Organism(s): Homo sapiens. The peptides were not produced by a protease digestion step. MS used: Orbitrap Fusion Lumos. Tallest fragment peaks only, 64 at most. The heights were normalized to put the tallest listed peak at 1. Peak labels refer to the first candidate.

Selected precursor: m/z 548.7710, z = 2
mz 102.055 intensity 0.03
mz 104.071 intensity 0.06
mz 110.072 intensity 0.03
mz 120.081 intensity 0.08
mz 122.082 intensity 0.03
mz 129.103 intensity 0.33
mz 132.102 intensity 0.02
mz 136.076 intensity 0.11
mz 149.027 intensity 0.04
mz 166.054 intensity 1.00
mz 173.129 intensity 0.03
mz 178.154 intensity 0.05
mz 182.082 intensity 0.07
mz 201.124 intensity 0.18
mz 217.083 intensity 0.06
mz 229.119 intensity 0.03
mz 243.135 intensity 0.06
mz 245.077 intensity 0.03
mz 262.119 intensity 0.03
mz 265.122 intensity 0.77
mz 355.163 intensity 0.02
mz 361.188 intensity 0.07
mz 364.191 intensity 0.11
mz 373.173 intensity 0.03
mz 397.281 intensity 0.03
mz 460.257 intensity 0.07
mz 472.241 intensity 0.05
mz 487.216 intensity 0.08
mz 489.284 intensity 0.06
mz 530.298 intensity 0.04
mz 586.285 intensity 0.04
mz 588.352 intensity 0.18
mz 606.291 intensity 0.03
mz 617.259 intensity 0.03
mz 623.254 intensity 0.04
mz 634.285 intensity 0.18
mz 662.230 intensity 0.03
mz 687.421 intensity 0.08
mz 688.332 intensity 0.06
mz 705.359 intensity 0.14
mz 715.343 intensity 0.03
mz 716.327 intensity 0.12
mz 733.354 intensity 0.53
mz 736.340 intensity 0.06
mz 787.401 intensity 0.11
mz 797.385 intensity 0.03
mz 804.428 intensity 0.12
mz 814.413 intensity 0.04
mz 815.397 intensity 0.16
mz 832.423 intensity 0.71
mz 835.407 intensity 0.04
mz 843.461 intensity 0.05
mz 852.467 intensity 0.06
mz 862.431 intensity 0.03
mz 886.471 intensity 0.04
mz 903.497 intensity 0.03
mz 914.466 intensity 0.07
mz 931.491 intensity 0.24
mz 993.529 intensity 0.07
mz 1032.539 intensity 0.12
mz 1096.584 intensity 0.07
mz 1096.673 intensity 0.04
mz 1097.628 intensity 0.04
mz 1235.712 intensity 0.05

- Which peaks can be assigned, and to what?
  166.054 = y(1) | 265.122 = y(2) | 364.191 = y(3) | 852.467 = y(7) | 245.077 = b(2) | 373.173 = b(3) | 487.216 = b(4) | 634.285 = b(5) | 733.354 = b(6) | 832.423 = b(7) | 931.491 = b(8) | 201.124 = y(2)-CH4SO | 355.163 = b(3)-H2O | 617.259 = b(5)-NH3 | 715.343 = b(6)-H2O | 716.327 = b(6)-NH3 | 814.413 = b(7)-H2O | 815.397 = b(7)-NH3 | 914.466 = b(8)-NH3 | 217.083 = a(2) | 606.291 = a(5) | 705.359 = a(6) | 804.428 = a(7) | 903.497 = a(8) | 262.119 = internal-NF | 361.188 = internal-NFV | 460.257 = internal-NFVV | 489.284 = internal-KNFV | 102.055 = immonium E | 120.081 = immonium F

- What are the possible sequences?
  1. DEKNFVVVM[+15.9949] | 99%

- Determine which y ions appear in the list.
  y1, y2, y3 and y7.

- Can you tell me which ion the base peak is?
  Peak m/z 166.054 -> y(1): the last residue (M), charge 1+.